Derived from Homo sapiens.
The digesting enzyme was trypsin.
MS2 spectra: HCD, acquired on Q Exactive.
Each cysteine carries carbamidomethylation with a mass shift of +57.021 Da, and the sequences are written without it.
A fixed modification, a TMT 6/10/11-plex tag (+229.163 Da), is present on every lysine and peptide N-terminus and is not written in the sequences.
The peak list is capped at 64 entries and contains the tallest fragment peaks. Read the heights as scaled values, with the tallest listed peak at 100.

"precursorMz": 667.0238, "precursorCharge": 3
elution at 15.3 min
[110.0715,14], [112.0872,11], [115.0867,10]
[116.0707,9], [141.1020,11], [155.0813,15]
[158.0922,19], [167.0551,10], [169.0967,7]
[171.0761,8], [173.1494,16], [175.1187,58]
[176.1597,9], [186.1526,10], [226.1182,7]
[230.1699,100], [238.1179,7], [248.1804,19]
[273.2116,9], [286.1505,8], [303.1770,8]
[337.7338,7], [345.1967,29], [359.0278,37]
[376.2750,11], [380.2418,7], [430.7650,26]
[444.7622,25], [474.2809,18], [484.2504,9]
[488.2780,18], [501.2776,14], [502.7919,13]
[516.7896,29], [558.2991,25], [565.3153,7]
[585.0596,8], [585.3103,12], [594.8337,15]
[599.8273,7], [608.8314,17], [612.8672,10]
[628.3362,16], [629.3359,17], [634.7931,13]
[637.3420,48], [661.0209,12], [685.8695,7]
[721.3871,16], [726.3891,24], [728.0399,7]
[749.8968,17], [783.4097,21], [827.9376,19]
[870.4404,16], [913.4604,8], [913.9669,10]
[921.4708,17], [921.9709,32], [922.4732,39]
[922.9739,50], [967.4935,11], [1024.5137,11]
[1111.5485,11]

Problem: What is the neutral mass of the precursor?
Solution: Evaluating 3 × (m/z − 1.00728) gives 1998.050 Da.

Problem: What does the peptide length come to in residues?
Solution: 17 residues long.

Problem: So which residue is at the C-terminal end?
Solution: Arginine, R.

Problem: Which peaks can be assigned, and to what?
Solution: 230.1699 whole tag; 175.1187 y1; 637.3420 b9^2+; 516.7896 b6^2+; 345.1967 b1; 444.7622 b4^2+; 558.2991 y6; 726.3891 y8; 783.4097 y9; 827.9376 y16^2+; 158.0922 y1-NH3; 488.2780 b5^2+; 749.8968 b12^2+; 608.8314 b8^2+; 629.3359 y7; 721.3871 b11^2+; 870.4404 y10; 628.3362 b9-H2O^2+; 155.0813 internal GP; 501.2776 y5; 661.0209 precursor-H2O^3+; 1024.5137 y12; 141.1020 internal PA-CO; 1111.5485 y13; 967.4935 y11; 112.0872 imm R-NH3; 484.2504 y11^2+; 303.1770 y3; 286.1505 y3-NH3; 599.8273 b8-H2O^2+; 685.8695 b10^2+; 565.3153 b7^2+; 169.0967 internal PA; 380.2418 b3^2+; 226.1182 internal GPA

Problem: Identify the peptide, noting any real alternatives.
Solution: DKGESGPSGPAGPTGAR (0.99)

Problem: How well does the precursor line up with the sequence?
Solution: The calculated m/z is 667.0251, so the error is -2.0 ppm.